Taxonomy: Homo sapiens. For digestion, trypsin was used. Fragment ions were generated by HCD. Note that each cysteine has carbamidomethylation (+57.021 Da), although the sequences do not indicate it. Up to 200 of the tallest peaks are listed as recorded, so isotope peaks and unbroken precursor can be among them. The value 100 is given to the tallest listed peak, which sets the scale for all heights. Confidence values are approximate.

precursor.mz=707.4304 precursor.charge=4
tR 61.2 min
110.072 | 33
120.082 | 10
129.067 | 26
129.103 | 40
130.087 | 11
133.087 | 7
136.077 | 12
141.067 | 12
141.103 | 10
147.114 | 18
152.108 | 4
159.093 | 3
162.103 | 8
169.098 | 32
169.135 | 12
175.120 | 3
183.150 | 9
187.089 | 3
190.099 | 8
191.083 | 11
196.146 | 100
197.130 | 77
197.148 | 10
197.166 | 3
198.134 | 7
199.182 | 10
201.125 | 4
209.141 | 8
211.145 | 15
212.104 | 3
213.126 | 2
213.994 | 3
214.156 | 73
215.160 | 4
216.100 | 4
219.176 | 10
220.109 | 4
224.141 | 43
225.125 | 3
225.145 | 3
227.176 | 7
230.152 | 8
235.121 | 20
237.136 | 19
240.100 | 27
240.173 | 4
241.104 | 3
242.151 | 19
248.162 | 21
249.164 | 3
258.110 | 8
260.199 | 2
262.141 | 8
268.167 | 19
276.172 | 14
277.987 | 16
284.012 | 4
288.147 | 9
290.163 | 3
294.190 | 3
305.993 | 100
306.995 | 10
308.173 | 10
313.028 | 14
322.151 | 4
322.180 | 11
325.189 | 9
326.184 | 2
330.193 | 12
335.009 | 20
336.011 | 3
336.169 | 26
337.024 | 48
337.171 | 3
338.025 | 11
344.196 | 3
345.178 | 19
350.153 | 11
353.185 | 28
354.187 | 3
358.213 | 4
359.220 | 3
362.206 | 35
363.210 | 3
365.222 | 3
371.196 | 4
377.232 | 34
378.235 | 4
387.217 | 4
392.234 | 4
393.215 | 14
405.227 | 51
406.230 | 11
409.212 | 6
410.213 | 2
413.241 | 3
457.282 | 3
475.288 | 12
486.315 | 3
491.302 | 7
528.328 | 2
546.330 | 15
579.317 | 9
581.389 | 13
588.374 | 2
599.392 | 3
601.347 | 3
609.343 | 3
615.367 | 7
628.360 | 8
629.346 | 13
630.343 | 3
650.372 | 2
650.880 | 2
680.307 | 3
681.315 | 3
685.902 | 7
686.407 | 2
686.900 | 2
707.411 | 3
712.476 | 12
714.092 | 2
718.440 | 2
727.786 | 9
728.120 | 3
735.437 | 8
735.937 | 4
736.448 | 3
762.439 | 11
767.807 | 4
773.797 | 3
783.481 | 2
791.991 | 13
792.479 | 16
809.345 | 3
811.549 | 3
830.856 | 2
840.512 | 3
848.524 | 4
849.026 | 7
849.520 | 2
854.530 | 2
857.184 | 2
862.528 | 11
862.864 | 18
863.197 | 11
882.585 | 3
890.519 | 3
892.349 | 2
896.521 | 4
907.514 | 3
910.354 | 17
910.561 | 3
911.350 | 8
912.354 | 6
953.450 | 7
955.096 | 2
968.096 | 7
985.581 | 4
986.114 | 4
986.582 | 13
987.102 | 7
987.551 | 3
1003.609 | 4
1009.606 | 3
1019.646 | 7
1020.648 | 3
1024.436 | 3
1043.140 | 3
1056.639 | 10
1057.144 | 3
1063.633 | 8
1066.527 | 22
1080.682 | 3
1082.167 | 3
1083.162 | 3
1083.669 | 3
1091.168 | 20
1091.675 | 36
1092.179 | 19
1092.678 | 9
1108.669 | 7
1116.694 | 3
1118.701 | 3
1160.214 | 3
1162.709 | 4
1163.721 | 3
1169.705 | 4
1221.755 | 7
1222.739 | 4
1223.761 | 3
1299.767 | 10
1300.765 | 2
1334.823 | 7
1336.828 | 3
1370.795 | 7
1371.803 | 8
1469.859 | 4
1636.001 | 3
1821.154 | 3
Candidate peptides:
* QLPAVHPIFKLLVAHVRFTIAINTK [very strong, 99%]
Elemental formula: C135H220N36O30
Calculated monoisotopic mass: 2825.6796 Da
Cleavages seen: 15 of 24
Species: Homo sapiens
Neutral mass: 2825.692 Da
Residues the ladder does not order: Q1-L2, P3-H6, P7-I8, F9-K10, R17-I20
Ions assigned:
| m/z | ion |
|---|---|
| 110.072 | immonium H |
| 120.082 | immonium F |
| 129.103 | y1-H2O |
| 130.087 | y1-NH3 |
| 147.114 | y1 |
| 214.156 | a2 |
| 215.160 | a2 isotope |
| 224.141 | b2-H2O |
| 225.125 | b2-NH3 |
| 225.145 | b2-H2O isotope |
| 230.152 | y2-H2O |
| 242.151 | b2 |
| 248.162 | y2 |
| 249.164 | y2 isotope |
| 268.167 | int(PAV) |
| 308.173 | int(AVH) |
| 322.180 | b3-NH3 |
| 344.196 | y3-H2O |
| 345.178 | y3-NH3 |
| 358.213 | int(PIF) |
| 362.206 | y3 |
| 363.210 | y3 isotope |
| 387.217 | int(RFT-H2O) |
| 392.234 | b4-H2O |
| 393.215 | b4-NH3 |
| 405.227 | int(RFT) |
| 406.230 | int(RFT) isotope |
| 457.282 | y4-H2O |
| 475.288 | y4 |
| 486.315 | b13+++ |
| 491.302 | b5-H2O |
| 528.328 | y14+++ |
| 546.330 | y5 |
| 599.392 | int(PIFKL) |
| 615.367 | int(PAVHPI) |
| 628.360 | b6-H2O |
| 629.346 | b6-NH3 |
| 685.902 | y12++ |
| 686.407 | y12++ isotope |
| 712.476 | int(PIFKLL) |
| 727.786 | y19+++ |
| 728.120 | y19+++ isotope |
| 735.437 | y13++ |
| 735.937 | y13++ isotope |
| 791.991 | y14++ |
| 848.524 | y15++ |
| 849.026 | y15++ isotope |
| 862.528 | y23+++ |
| 862.864 | y23+++ isotope |
| 863.197 | y23+++ 2nd isotope |
| 890.519 | y8-NH3 |
| 985.581 | b9-H2O |
| 986.114 | y17++ |
| 1063.633 | y9 |
| 1082.167 | y19-H2O++ |
| 1091.168 | y19++ |
| 1091.675 | y19++ isotope |
| 1092.179 | y19++ 2nd isotope |
| 1092.678 | y19++ 3rd isotope |
| 1162.709 | y10 |
| 1163.721 | y10 isotope |
| 1299.767 | y11 |
| 1300.765 | y11 isotope |
| 1370.795 | y12 |
| 1371.803 | y12 isotope |
| 1469.859 | y13 |